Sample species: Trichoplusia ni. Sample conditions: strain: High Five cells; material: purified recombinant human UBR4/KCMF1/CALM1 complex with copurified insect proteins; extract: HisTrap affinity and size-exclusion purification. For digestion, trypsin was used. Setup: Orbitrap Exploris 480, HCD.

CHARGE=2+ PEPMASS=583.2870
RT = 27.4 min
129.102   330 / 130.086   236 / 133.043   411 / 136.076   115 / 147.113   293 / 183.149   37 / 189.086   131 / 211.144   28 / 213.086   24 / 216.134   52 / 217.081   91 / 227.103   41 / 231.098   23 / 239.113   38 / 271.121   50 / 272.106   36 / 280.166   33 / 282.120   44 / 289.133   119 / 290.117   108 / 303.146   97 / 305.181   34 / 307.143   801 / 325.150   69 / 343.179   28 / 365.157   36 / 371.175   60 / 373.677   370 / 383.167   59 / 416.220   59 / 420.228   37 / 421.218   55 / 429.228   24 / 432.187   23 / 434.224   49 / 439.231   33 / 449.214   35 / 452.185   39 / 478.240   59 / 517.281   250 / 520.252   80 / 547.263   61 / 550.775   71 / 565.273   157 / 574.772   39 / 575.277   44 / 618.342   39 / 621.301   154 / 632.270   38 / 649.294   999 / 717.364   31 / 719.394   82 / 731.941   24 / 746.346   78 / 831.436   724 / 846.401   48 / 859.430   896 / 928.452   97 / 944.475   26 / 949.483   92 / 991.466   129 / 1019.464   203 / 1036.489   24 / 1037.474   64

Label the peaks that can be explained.
147.113: y1 +K
307.143: y2 +C[Carbamidomethyl]
420.228: y3 +L
517.281: y4 +P
717.364: y6 +AE
846.401: y7 +E
449.214: b3 +YRE
520.252: b4 +A
649.294: b5 +E
325.150: b5(2+)
746.346: b6 +P
373.677: b6(2+)
859.430: b7 +L
1019.464: b8 +C[Carbamidomethyl]
129.102: y1-H2O
130.086: y1-NH3
289.133: y2-H2O
290.117: y2-NH3
303.146: b2-NH3
432.187: b3-NH3
632.270: b5-NH3
421.218: a3
621.301: a5
831.436: a7
991.466: a8
574.772: precursor-NH3(2+)
183.149: int PL-CO
211.144: int PL
227.103: int EP
371.175: int PLC[Carbamidomethyl]
133.043: Imm-C(cam)
136.076: Imm-Y
575.277: precursor-NH3(2+)+i

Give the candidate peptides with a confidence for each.
YREAEPLC[Carbamidomethyl]K
P(correct): 99%

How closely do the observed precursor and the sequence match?
m/z (calc) = 583.2871; error = -0.3 ppm.